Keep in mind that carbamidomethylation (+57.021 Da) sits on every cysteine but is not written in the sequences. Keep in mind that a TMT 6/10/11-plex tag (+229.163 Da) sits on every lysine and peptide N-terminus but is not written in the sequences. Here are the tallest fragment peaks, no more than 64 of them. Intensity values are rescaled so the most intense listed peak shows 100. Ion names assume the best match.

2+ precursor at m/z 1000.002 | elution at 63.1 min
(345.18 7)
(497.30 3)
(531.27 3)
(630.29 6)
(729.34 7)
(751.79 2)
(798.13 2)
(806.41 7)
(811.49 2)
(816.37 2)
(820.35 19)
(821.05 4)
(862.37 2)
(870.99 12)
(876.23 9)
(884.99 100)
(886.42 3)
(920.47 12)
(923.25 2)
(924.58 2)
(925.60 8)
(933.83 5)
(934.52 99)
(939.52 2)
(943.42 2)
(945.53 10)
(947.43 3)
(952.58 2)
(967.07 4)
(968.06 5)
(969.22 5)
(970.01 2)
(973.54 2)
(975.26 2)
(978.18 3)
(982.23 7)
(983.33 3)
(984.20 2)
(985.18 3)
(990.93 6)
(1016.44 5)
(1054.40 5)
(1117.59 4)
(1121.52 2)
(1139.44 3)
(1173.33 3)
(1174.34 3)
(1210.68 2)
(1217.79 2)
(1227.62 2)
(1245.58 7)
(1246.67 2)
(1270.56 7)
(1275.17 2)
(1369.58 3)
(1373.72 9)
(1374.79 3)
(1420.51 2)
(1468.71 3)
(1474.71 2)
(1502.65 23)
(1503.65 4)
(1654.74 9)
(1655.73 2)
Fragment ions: 497.30 -> y4 | 1054.40 -> y9 | 1270.56 -> y11 | 1369.58 -> y12 | 1468.71 -> y13 | 1654.74 -> y15 | 345.18 -> b1 | 531.27 -> b3 | 630.29 -> b4 | 729.34 -> b5 | 816.37 -> b6 | 945.53 -> b7 | 1016.44 -> b8 | 1117.59 -> b9 | 1245.58 -> b10 | 1373.72 -> b11 | 1502.65 -> b12 | 820.35 -> b13²⁺ | 884.99 -> b14²⁺ | 934.52 -> b15²⁺ | 1227.62 -> b10-H2O | 925.60 -> b15-H2O²⁺ | 990.93 -> prec-H2O²⁺ | 1246.67 -> b10 M+1 | 1374.79 -> b11 M+1 | 1503.65 -> b12 M+1 | 1655.73 -> y15 M+1
Peptide call: DGEVVSEATQQQ[Deamidated]HEVL
ID confidence: 60%
Not ruled out: DGEVVSEATQQ[Deamidated]QHEVL (35%)
Localization is not certain.
Protein's organism: Homo sapiens

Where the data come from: Biological source: Homo sapiens. Experimental condition: material: formalin-fixed paraffin-embedded tumour tissue; clinical group: soft tissue sarcoma; mixed: 10 sarcoma patient samples plus pooled reference; fraction: high-pH fraction 05. The peptides result from digestion with trypsin. The measurements used Orbitrap Fusion Lumos as the mass spectrometer and CID for fragmentation. Expect fragment mass errors of up to 0.5 m/z.